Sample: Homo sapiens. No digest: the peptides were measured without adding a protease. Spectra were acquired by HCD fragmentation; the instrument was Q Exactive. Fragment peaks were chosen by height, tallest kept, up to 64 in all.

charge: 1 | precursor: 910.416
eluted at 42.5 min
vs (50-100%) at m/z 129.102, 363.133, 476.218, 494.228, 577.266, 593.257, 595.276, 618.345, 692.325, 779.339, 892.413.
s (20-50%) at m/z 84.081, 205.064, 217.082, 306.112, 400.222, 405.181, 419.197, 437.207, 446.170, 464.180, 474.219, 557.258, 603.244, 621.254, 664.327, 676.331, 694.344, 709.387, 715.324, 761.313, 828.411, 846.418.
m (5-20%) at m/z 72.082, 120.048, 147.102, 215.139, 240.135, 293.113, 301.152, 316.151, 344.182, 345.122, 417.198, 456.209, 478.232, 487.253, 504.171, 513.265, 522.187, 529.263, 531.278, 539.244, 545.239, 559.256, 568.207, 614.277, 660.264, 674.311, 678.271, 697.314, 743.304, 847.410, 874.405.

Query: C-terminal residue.
L/I = leucine or isoleucine.

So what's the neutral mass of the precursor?
909.409 Da, obtained as 1 × (m/z − 1.00728).

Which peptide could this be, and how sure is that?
{"SEVTGM(+15.99)GTL": 0.99}

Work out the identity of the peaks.
72.082: immonium V, 205.064: GM(+15.99) internal, 215.139: y2-H2O+, 217.082: b2+, 306.112: TGM(+15.99) internal, 316.151: b3+, 363.133: TGM(+15.99)G internal, 405.181: VTGM(+15.99) internal, 417.198: b4+, 419.197: y4-H2O+, 437.207: y4+, 456.209: b5-H2O+, 474.219: b5+, 476.218: y5-H2O+, 494.228: y5+, 531.278: y6-CH4SO+, 557.258: b6-CH4SO+, 577.266: y6-H2O+, 593.257: a6+, 595.276: y6+, 603.244: b6-H2O+, 614.277: b7-CH4SO+, 621.254: b6+, 660.264: b7-H2O+, 676.331: y7-H2O+, 678.271: b7+, 694.344: y7+, 715.324: b8-CH4SO+, 761.313: b8-H2O+, 846.418: prec-CH4SO+, 892.413: prec-H2O+

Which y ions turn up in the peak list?
y4, y5, y6 and y7.

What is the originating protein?
Poly(rC)-binding protein 3 (PCBP3, P57721), residues 363 to 371.

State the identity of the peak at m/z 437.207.
The ion y4+ gives the peak at m/z 437.207; it corresponds to the last 4 residues (MGTL), charge 1+.